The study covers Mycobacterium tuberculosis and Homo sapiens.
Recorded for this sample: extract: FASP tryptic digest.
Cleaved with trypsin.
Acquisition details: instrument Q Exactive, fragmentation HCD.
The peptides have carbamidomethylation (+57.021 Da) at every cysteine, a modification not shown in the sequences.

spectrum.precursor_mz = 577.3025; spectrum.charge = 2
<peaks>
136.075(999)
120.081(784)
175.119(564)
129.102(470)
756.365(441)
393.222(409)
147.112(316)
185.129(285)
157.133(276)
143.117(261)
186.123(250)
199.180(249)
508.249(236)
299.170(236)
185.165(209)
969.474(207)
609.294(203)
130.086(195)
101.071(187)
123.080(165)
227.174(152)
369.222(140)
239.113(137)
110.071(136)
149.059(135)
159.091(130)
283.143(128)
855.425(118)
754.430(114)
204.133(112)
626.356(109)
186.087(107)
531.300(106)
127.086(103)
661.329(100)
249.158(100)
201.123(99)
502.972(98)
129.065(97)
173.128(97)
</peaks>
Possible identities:
1. IANVFTN(deam)AFR	very strong
Chemical formula: C53H80N14O15
Calculated mass: 1152.5928 Da
Mass error: -2.0 ppm
Share of listed intensity explained: 42%
Cleavages seen: 7 of 9
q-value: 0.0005
From protein: Myeloperoxidase (MPO, P05164)
Protein's organism: Homo sapiens
Measured neutral mass: 1152.590 Da
Stretches of unproven order: I1-A2, A8-F9
Peaks accounted for:
<peaks>
136.075(999) [n/a]
120.081(784) [imm. F]
175.119(564) [y1]
129.102(470) [n/a]
756.365(441) [y6]
393.222(409) [y3]
147.112(316) [n/a]
185.129(285) [b2]
157.133(276) [a2]
143.117(261) [n/a]
186.123(250) [n/a]
199.180(249) [n/a]
508.249(236) [y4]
299.170(236) [b3]
185.165(209) [n/a]
969.474(207) [y8]
609.294(203) [y5]
130.086(195) [n/a]
101.071(187) [n/a]
123.080(165) [n/a]
227.174(152) [n/a]
369.222(140) [n/a]
239.113(137) [n/a]
110.071(136) [n/a]
149.059(135) [n/a]
159.091(130) [n/a]
283.143(128) [n/a]
855.425(118) [y7]
754.430(114) [n/a]
204.133(112) [n/a]
626.356(109) [n/a]
186.087(107) [int. AN]
531.300(106) [n/a]
127.086(103) [n/a]
661.329(100) [n/a]
249.158(100) [n/a]
201.123(99) [n/a]
502.972(98) [n/a]
129.065(97) [n/a]
173.128(97) [n/a]
</peaks>